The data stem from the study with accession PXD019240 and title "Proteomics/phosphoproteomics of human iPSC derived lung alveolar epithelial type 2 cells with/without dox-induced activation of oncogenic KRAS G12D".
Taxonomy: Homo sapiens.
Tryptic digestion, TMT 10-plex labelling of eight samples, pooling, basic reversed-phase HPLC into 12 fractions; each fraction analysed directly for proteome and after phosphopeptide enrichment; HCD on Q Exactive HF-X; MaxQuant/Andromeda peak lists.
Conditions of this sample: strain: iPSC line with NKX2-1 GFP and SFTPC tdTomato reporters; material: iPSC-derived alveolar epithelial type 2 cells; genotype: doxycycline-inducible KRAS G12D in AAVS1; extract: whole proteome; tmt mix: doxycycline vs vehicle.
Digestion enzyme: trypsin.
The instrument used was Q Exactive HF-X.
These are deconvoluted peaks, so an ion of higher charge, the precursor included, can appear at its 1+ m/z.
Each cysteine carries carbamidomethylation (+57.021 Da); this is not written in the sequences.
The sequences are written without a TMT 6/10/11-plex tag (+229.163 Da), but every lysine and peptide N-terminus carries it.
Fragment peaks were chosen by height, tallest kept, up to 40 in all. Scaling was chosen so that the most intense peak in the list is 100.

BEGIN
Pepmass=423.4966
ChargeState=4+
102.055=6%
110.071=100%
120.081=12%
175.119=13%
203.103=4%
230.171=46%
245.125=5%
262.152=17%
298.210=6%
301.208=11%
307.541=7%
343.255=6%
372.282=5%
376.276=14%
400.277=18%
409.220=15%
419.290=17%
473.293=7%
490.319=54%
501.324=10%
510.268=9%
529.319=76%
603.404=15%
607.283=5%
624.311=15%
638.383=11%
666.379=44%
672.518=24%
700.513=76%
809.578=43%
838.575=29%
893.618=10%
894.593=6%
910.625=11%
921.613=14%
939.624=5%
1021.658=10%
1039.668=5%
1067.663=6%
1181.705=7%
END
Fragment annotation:
175.119	y1 +R
262.152	y2 +S
409.220	y3 +F
510.268	y4 +T
624.311	y5 +N
343.255	b1 +L
700.513	b2 +K
419.290	b3 2+ +H
1067.663	b5 +TE
1181.705	b6 +N
245.125	y2-NH3
607.283	y5-NH3
672.518	a2
809.578	a3
1039.668	a5
102.055	Imm-E
110.071	Imm-H
120.081	Imm-F
230.171	intact tag
Shortlist:
1. LKHTENTFSR - 99%
Intensity explained: 54%
Backbone bonds with an ion: 8 of 9
Measured neutral mass: 1689.957 Da
Order not shown by the fragments: T4-E5